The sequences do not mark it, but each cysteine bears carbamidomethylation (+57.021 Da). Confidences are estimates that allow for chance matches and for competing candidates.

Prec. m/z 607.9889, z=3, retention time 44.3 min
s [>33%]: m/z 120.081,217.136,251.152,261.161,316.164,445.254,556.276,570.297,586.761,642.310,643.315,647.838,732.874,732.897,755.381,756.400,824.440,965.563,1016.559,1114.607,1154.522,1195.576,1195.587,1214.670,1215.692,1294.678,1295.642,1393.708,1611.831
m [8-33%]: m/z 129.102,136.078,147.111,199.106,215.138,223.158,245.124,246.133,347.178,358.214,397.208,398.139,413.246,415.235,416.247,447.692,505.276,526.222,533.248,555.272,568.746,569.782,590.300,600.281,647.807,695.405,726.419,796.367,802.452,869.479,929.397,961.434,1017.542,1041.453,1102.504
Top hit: IPFAVVGADQEHLVNGR
Conf.: near certain, 99%
Molecular formula: C81H128N24O24
Share of listed intensity explained: 27%
Bonds covered: 10 of 16
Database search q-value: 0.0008
Neutral mass: 1820.945 Da
Ions assigned:
ion	m/z
y4	445.254
y6	695.405
y7	824.440
y10++	569.782
y11	1195.576
y12++	647.838
y13	1393.708
y14++	732.874
y15	1611.831
y16+++	570.297
b3	358.214
internal PFAV	415.235
F immonium	120.081

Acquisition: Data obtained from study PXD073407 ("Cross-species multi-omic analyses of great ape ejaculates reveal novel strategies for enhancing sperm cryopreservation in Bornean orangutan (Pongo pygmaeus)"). Species in the dataset: Pan troglodytes and Pongo pygmaeus. Enzyme: trypsin. The data come from Orbitrap Fusion.